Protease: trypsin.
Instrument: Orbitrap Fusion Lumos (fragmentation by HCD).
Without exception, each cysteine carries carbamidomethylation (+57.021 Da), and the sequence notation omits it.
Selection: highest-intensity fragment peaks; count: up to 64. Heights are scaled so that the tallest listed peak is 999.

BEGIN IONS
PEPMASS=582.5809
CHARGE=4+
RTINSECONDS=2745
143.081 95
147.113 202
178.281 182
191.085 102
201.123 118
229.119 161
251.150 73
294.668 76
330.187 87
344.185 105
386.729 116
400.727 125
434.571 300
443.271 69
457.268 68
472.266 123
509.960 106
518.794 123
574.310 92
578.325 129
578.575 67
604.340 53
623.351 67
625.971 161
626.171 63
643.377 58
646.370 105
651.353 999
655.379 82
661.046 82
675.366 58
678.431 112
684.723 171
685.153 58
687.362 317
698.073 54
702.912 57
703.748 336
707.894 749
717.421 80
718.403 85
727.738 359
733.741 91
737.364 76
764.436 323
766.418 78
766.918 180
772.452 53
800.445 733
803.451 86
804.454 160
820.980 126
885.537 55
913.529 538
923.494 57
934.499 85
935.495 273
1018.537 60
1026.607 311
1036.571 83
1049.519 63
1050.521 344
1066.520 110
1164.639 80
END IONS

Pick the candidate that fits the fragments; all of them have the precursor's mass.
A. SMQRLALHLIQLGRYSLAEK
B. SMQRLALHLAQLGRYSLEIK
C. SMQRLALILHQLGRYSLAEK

The answer is C, SMQRLALILHQLGRYSLAEK.

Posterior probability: 0.99
Assignments: 147.113 [y1] | 923.494 [y8] | 1036.571 [y9] | 518.794 [y9^2] | 1164.639 [y10] | 651.353 [y11^2] | 434.571 [y11^3] | 707.894 [y12^2] | 472.266 [y12^3] | 764.436 [y13^2] | 509.960 [y13^3] | 820.980 [y14^2] | 703.748 [y18^3] | 687.362 [b6] | 344.185 [b6^2] | 800.445 [b7] | 400.727 [b7^2] | 913.529 [b8] | 457.268 [b8^2] | 1026.607 [b9] | 646.370 [b11^2] | 702.912 [b12^2] | 623.351 [b16^3] | 661.046 [b17^3] | 684.723 [b18^3] | 727.738 [b19^3] | 574.310 [y10-NH3^2] | 191.085 [a2] | 772.452 [a7] | 885.537 [a8] | 578.325 [p-NH3^4] | 201.123 [int. SL] | 251.150 [int. LH] | 578.575 [p-NH3^4 iso1]